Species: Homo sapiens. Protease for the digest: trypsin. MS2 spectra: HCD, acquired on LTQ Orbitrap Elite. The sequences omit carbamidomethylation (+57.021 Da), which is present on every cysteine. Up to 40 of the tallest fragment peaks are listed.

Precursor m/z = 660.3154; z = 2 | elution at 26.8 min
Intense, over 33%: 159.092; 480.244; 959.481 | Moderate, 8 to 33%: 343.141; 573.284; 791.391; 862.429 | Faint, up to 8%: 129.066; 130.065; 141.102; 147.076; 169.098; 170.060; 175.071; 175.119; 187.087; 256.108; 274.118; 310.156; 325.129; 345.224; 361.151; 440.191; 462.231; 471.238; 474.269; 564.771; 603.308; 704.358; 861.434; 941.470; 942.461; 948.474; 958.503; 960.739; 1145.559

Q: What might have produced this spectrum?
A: SSWPASTQ[Deamidated]EGLR - 99%

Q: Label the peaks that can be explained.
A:
* 141.10 = internal-PA-CO
* 147.08 = a2
* 159.09 = W immonium
* 169.10 = internal-PA
* 175.07 = b2
* 175.12 = y1
* 256.11 = internal-SW-H2O
* 274.12 = internal-SW
* 343.14 = b3-H2O
* 345.22 = y3
* 361.15 = b3
* 440.19 = b4-H2O
* 471.24 = y9-H2O++
* 474.27 = y4
* 480.24 = y9++
* 564.77 = y10-NH3++
* 573.28 = y10++
* 603.31 = y5
* 704.36 = y6
* 791.39 = y7
* 862.43 = y8
* 941.47 = y9-H2O
* 942.46 = y9-NH3
* 959.48 = y9
* 1145.56 = y10